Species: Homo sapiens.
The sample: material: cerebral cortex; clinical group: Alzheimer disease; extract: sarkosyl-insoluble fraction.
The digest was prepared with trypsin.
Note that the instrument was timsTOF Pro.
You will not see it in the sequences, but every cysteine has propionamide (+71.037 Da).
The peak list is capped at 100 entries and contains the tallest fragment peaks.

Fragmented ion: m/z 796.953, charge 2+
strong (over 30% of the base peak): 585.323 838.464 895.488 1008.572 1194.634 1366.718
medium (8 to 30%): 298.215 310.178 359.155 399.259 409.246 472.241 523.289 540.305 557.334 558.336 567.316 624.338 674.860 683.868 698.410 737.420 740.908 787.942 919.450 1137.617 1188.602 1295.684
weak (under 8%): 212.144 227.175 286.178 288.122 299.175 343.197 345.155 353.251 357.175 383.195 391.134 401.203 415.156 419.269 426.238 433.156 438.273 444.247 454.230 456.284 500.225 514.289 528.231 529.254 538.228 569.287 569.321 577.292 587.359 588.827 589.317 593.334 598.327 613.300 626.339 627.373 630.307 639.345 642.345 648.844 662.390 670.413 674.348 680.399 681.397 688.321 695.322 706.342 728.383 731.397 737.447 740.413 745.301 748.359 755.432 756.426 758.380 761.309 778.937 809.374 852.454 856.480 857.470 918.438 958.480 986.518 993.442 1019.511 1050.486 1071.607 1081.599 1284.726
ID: ILATGELGTLTNVYK (confidence 99%)
Calculated monoisotopic mass: 1591.8821 Da
Intensity explained: 71%
Cleavages seen: 13 of 14
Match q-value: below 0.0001
From protein: Deoxyribose-phosphate aldolase (DERA, Q9Y315)
Species: Homo sapiens
Cleavage: one end was not made by the enzyme
Assigned peaks: b2 227.175; LAT internal 286.178; TGE internal 288.122; b3 298.215; y2 310.178; LATG internal 343.197; ATGE internal 359.155; b4 399.259; TGEL internal 401.203; y3 409.246; b5-18 438.273; b5 456.284; y4 523.289; a6 557.334; b6-18 567.316; y10^2+ 569.321; b6 585.323; y11-18^2+ 588.827; y11-17^2+ 589.317; y5 624.338; y12-18^2+ 639.345; a7 670.413; y13-18^2+ 674.860; b7-18 680.399; y13^2+ 683.868; b7 698.410; y14-18^2+ 731.397; y6 737.420; y14^2+ 740.413; b8 755.432; parent-18^2+ 787.942; y7 838.464; b9 856.480; y8 895.488; y9 1008.572; y10 1137.617; y11 1194.634; y12 1295.684; y13 1366.718